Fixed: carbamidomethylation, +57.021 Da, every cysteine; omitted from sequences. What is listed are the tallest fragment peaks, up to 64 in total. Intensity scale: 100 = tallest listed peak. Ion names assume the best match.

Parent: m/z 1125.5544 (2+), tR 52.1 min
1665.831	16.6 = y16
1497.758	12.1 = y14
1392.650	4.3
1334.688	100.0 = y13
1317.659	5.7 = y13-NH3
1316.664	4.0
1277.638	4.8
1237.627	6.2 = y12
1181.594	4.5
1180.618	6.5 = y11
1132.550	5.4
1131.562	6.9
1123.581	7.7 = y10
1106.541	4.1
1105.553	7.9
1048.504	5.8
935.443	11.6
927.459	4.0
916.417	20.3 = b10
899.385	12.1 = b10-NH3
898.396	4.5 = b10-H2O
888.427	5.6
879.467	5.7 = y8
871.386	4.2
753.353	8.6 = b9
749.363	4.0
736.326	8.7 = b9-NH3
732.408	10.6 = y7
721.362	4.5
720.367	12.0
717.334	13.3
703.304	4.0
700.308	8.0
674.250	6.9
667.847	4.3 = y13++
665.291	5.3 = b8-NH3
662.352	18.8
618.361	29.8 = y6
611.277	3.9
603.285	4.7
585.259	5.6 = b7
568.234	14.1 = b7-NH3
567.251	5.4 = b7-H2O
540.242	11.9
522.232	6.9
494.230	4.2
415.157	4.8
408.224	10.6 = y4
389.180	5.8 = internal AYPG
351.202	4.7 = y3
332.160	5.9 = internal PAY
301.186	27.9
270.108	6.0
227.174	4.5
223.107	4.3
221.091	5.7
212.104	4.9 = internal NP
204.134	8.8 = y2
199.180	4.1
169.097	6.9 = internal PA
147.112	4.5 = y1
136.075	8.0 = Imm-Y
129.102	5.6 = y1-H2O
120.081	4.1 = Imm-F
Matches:
1. GLAGS(fo)GNPAYPGGPFFNPLGFGK | 0.75
Measured neutral mass: 2249.094 Da

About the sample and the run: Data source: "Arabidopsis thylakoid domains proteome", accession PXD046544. Sample species: Arabidopsis thaliana. Sample conditions: strain: Col-0; genotype: wild type; material: thylakoid grana fraction. Proteins were proteolysed with trypsin. For these measurements the instrument was Q Exactive and fragmentation was done by HCD.